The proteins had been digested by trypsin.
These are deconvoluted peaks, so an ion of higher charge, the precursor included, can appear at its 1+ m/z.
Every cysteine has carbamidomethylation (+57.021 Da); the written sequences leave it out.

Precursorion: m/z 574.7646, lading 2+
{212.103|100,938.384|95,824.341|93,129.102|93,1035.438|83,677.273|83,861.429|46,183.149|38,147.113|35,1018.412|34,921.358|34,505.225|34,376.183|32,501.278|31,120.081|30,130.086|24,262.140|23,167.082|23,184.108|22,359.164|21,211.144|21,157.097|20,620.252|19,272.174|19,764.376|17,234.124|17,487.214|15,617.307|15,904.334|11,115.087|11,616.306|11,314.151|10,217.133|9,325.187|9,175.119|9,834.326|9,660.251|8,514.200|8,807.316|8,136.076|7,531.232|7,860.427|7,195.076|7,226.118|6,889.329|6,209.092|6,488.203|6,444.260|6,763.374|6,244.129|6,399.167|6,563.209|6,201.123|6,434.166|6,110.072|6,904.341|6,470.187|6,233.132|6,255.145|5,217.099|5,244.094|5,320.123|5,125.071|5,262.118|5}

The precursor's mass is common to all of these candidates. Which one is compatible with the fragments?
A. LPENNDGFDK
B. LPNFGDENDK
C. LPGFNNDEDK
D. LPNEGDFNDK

Answer: B
Matched b and y ion counts: 5 for A, 11 for B, 6 for C and 8 for D.

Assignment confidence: near certain
Fragment assignments:
* 120.081 = immonium F
* 129.102 = y1-H2O
* 130.086 = y1-NH3
* 147.113 = y1
* 183.149 = a2
* 184.108 = internal PN-CO
* 211.144 = b2
* 212.103 = internal PN
* 234.124 = internal NF-CO
* 244.094 = internal EN
* 244.129 = y2-H2O
* 262.118 = internal NF
* 262.140 = y2
* 320.123 = internal FGD
* 325.187 = b3
* 376.183 = y3
* 434.166 = internal NFGD
* 487.214 = y4-H2O
* 488.203 = y4-NH3
* 505.225 = y4
* 620.252 = y5
* 660.251 = y6-NH3
* 677.273 = y6
* 807.316 = y7-NH3
* 824.341 = y7
* 921.358 = y8-NH3
* 938.384 = y8
* 1018.412 = y9-NH3
* 1035.438 = y9